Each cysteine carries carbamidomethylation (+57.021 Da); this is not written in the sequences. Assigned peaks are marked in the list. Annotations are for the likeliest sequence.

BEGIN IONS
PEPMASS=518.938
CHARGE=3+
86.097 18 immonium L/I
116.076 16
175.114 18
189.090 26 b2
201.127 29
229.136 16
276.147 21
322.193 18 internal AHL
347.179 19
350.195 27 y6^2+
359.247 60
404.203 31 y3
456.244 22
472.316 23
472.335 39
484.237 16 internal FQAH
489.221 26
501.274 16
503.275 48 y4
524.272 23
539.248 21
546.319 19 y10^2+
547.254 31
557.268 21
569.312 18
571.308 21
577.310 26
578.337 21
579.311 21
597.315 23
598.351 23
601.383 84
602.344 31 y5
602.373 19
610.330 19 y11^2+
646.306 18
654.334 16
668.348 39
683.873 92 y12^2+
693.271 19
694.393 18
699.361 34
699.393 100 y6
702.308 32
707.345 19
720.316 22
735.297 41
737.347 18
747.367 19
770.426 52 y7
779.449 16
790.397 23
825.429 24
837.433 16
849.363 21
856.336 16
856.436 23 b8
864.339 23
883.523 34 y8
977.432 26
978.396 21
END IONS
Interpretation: STFQAHLAPVVCPK
Posterior probability: 0.90
Elemental formula: C70H111N19O19S; Monoisotopic mass: 1553.8024 Da; Matched intensity: 33%; Bonds covered: 9 of 13; Source protein: Protein IMPACT (IMPACT, Q9P2X3); Residues: 184-197; Species: Homo sapiens; Precursor neutral mass: 1553.792 Da

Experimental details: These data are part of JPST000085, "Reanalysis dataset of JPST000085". Sample: Homo sapiens. The proteins underwent trypsin digestion. MS used: TripleTOF 5600.